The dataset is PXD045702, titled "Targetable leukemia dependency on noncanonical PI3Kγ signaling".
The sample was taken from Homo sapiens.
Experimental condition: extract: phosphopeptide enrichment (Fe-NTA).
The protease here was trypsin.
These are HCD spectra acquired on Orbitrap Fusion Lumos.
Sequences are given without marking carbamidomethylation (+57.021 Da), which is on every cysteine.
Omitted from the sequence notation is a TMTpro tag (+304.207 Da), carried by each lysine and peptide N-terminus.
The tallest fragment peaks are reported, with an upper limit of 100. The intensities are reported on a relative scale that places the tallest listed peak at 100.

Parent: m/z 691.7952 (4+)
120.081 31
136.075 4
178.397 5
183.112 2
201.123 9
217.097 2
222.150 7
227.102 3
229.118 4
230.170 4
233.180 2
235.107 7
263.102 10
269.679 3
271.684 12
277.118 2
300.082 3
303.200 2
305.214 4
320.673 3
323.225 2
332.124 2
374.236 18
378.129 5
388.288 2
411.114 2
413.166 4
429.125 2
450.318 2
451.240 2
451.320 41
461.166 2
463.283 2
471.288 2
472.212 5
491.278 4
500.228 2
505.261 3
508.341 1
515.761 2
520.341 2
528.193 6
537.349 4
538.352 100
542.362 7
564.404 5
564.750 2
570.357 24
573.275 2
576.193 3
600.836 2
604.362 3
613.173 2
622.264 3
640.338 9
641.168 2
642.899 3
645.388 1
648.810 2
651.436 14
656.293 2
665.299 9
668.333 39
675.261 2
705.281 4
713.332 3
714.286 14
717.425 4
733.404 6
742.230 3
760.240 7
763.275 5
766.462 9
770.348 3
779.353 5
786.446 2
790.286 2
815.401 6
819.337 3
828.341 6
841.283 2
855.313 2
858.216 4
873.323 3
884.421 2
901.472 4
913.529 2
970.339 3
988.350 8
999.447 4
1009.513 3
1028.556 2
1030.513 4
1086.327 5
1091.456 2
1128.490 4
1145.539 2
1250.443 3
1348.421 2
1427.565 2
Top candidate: S(+79.97)PVFS(+79.97)DEDS(+79.97)DLDFDISK
Estimated probability: 99%
Modifications: phosphorylation on S1, phosphorylation on S5 and phosphorylation on S9 | Theoretical neutral mass: 2763.1504 Da | Intensity explained: 56% | Taxon: Homo sapiens | Neutral mass: 2763.152 Da | Order not shown by the fragments: P2-V3, S5-L11
Annotated peaks: 120.081 imm F, 183.112 internal-IS-H2O, 201.123 internal-IS, 229.118 internal-DL, 235.107 internal-DF-CO, 263.102 internal-DF, 269.679 y2++, 305.214 whole tag, 378.129 internal-DFD, 451.320 y1, 471.288 b2-H3PO4, 472.212 b1, 520.341 y2-H2O, 538.352 y2, 570.357 b3-H3PO4, 640.338 a3, 651.436 y3, 668.333 b3, 717.425 b4-H3PO4, 766.462 y4, 815.401 b4, 884.421 b5-H3PO4, 913.529 y5, 999.447 b6-H3PO4, 1028.556 y6, 1128.490 b7-H3PO4